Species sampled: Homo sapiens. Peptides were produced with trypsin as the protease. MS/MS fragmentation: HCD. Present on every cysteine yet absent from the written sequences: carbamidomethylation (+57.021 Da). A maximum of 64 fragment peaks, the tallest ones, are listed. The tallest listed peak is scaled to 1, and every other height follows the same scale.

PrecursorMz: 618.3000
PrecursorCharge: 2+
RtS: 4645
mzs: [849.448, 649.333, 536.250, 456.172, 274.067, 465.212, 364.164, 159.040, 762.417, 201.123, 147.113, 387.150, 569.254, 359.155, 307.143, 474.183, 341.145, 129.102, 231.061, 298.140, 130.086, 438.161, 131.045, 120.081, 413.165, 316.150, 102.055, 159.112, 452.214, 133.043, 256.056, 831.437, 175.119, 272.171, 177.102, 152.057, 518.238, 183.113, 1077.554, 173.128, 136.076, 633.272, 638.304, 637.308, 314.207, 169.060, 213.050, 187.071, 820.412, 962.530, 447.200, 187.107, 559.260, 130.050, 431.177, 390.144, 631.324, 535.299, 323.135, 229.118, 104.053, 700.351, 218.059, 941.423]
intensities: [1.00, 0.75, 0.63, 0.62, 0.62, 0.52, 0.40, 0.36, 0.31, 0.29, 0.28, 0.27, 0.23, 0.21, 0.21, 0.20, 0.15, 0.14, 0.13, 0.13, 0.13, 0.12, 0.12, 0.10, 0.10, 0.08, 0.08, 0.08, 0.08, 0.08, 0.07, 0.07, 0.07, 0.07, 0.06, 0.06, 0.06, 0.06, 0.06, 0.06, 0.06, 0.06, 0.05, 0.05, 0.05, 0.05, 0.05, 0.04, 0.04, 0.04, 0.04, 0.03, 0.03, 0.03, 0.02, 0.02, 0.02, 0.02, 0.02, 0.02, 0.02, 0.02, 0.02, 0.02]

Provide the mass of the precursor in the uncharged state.
Using (m/z − 1.00728) × 2, the mass is 1234.585 Da.

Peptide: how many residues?
11 amino acid residues.

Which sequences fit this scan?
(+43.01)-DDISILATGCK
Assignment confidence: 0.99

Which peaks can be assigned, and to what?
849.448: y8 | 649.333: y6 | 536.250: y5 | 456.172: b4-H2O | 274.067: b2 | 465.212: y4 | 364.164: y3 | 159.040: b1 | 762.417: y7 | 201.123: IS internal | 147.113: y1 | 387.150: b3 | 569.254: b5-H2O | 359.155: a3 | 307.143: y2 | 474.183: b4 | 129.102: y1-H2O | 298.140: DIS-H2O internal | 130.086: y1-NH3 | 131.045: a1 | 316.150: DIS internal | 133.043: C(cam) immonium | 256.056: b2-H2O | 831.437: y8-H2O | 518.238: y5-H2O | 183.113: IS-H2O internal | 1077.554: y10 | 173.128: IS-CO internal | 314.207: ISI internal | 962.530: y9 | 447.200: y4-H2O | 390.144: ATGC internal | 631.324: y6-H2O | 229.118: DI internal | 700.351: b6 | 218.059: GC internal

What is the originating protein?
TP53-binding protein 1 (TP53BP1, Q12888), residues 595 to 605.

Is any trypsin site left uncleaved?
No missed cleavages.